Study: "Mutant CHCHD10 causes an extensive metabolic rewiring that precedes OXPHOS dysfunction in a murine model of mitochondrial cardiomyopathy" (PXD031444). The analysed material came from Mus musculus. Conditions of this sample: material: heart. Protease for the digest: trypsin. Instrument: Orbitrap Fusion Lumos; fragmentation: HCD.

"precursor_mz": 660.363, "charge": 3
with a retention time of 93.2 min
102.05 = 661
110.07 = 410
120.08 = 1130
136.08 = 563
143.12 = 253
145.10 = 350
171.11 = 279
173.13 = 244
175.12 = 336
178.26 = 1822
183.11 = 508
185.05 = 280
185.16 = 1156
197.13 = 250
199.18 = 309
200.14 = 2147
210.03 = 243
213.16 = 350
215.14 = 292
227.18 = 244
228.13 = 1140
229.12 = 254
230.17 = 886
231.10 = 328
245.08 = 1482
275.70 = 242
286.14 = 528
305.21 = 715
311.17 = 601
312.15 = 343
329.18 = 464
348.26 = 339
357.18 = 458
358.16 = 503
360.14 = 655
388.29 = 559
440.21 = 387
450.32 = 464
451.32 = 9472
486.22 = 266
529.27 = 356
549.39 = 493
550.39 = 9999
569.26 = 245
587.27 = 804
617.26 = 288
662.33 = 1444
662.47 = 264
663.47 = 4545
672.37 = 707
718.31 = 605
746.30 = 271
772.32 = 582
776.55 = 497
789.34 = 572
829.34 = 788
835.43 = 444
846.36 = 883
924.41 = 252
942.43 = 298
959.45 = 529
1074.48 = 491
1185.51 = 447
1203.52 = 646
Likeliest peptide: NLTEEMAGLDEIIVK[TMTpro]
Estimated probability: 99%
Modifications: a TMTpro tag on K15
Chemical formula: C80[13C]7H148N18[15N]2O29S
Organism: Mus musculus
Measured neutral mass: 1978.067 Da
Peak identities: immonium E 102.05 | internal GL-CO 143.12 | internal GL 171.11 | internal IV-CO 185.16 | internal LT-H2O 197.13 | internal II-CO 199.18 | a2 200.14 | internal IV 213.16 | internal LT 215.14 | internal II 227.18 | b2 228.13 | internal LD 229.12 | internal TE 231.10 | internal DE 245.08 | y2²⁺ 275.70 | internal GLD 286.14 | tag ion 305.21 | b3-H2O 311.17 | b3-NH3 312.15 | b3 329.18 | internal AGLD 357.18 | internal LDE 358.16 | internal TEE 360.14 | b4-H2O 440.21 | y1 451.32 | y2 550.39 | b5-H2O 569.26 | b5 587.27 | y3 663.47 | b6 718.31 | b7-NH3 772.32 | y4 776.55 | b7 789.34 | b8-NH3 829.34 | b8 846.36 | b9-NH3 942.43 | b9 959.45 | b10 1074.48 | b11-H2O 1185.51 | b11 1203.52